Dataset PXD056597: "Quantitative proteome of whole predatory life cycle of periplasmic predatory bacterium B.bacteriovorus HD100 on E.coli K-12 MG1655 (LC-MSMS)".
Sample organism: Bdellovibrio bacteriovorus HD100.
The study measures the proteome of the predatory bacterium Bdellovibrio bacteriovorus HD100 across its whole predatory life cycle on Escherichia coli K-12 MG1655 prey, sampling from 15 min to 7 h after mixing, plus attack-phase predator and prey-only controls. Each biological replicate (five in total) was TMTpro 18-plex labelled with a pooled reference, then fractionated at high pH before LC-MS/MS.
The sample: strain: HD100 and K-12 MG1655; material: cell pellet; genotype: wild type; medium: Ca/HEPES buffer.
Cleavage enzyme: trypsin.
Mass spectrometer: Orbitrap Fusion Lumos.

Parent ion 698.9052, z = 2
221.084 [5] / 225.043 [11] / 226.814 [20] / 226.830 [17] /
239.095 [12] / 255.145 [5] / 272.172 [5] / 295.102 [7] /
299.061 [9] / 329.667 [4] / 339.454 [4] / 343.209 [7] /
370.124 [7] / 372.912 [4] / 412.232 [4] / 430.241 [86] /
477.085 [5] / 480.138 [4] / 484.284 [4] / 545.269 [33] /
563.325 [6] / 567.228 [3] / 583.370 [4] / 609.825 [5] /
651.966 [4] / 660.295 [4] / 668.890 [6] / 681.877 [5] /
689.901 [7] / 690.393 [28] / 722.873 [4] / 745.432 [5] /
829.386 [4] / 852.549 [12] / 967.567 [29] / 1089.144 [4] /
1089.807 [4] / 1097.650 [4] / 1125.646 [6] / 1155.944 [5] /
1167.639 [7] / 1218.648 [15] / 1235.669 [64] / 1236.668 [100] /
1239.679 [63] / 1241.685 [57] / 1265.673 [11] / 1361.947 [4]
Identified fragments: 272.172: y2 +PR, 343.209: y3 +A, 430.241: y4 +S, 545.269: y5 +D, 660.295: y6 +D, 852.549: b2 +(tmtpro)-K(tmtpro)D, 967.567: b3 +D, 1125.646: b5 +SA, 563.325: b5^2, 255.145: y2-NH3, 412.232: y4-H2O, 1097.650: a5, 689.901: precursor-H2O^2, 690.393: precursor-NH3^2
Possible sequences:
* (tmtpro)-K(tmtpro)DDSAPR - confident, 98%
Modifications: a TMTpro tag on the N-terminus and a TMTpro tag on K1
Elemental formula: C47[13C]14H103N13[15N]4O19
Theoretical neutral mass: 1395.7967 Da
Precursor error: -0.6 ppm
Share of listed intensity explained: 33%
Cleavages seen: 5 of 6
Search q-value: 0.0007
Measured neutral mass: 1395.796 Da